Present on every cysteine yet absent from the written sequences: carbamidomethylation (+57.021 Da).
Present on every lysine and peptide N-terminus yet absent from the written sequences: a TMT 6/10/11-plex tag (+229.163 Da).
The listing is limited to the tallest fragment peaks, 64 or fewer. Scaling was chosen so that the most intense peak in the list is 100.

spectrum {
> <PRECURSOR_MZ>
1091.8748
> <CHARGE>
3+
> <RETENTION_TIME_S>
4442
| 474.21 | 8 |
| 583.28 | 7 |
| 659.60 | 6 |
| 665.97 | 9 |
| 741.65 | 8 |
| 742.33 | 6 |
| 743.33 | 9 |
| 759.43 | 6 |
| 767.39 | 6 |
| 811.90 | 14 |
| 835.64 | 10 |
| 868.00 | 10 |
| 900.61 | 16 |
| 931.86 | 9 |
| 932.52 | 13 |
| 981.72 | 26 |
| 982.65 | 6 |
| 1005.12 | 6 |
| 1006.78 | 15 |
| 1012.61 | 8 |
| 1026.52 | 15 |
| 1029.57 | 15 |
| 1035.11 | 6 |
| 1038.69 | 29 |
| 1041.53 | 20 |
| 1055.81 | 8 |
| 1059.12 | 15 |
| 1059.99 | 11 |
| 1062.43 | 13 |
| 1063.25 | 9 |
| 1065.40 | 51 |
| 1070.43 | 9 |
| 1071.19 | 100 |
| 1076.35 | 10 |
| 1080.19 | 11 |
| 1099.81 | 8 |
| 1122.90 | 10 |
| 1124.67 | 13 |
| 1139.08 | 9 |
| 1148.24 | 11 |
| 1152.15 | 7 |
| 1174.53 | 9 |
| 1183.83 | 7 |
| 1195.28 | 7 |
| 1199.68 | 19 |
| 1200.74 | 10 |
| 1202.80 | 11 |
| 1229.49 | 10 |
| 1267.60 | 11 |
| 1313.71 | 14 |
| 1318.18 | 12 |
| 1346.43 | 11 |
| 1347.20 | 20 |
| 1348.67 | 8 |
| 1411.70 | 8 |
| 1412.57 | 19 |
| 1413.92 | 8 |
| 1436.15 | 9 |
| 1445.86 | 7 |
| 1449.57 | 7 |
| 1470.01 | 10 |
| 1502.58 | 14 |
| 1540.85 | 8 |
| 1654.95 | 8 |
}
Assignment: EDANVFASAMM(+15.99)HALEVLNSQETGPTLPR
Confidence: 70%
Other contenders: EDANVFASAM(+15.99)MHALEVLNSQETGPTLPR, 20%
The fragments leave the site open.
Protein's organism: Homo sapiens
Peak labels, taking the likeliest candidate:
981.72 b16++
1199.68 y11
1412.57 b11
1346.43 b23++
1202.80 b20++
1200.74 y11 M+1
1436.15 b25-H2O++
1070.43 y19++
931.86 b15++ or y17++
1411.70 y13
1540.85 y14
474.21 b2
583.28 y5
1005.12 y18++

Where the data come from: The sample was obtained from Homo sapiens. Recorded for this sample: material: cell line lysate. Enzyme: trypsin. MS instrument: Orbitrap Fusion | fragmentation: CID. MS2 resolution: low (0.5 m/z tolerance).